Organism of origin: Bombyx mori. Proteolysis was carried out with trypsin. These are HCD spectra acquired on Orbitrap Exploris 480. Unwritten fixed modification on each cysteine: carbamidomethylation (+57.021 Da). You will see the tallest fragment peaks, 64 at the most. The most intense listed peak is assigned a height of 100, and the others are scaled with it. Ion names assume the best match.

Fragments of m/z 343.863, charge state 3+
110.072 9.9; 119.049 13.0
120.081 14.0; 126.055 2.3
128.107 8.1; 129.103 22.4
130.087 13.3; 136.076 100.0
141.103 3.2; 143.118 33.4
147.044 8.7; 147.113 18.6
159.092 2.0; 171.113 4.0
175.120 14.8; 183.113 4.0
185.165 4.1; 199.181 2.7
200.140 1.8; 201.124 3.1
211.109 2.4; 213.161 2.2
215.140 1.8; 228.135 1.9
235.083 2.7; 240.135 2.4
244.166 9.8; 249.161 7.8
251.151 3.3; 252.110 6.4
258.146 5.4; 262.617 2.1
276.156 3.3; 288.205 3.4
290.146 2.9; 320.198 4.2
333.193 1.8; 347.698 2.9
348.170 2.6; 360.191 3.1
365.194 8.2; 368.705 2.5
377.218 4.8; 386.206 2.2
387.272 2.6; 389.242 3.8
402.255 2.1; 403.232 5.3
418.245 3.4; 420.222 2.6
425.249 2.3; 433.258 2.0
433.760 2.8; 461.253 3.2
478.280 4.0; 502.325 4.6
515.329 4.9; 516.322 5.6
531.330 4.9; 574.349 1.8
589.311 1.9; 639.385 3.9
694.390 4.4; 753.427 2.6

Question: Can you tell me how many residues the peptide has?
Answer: Number of residues: 8.

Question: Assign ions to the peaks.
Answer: y1+ 147.113, y2+ 276.156, y3+ 389.242, y4+ 502.325, y5+ 639.385, y5++ 320.198, y6+ 753.427, y6++ 377.218, y7++ 433.760, y1-H2O+ 129.103, y1-NH3+ 130.087, y2-H2O+ 258.146, y7-NH3++ 425.249, a2+ 249.161, int. LN-CO 200.140, int. LN 228.135, int. HL 251.151, int. NH 252.110, int. LNH 365.194, int. LNHL 478.280, imm H 110.072, imm Y 136.076

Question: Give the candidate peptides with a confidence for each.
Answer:
* YLNHLLEK	0.99

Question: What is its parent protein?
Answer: Ragulator complex protein LAMTOR3 homolog (101744073, A0A8R1WFP4), residues 8 to 15.

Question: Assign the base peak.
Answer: mz=136.076; ion=imm Y; description=the immonium ion of tyrosine

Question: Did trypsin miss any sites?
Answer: Missed sites: 0.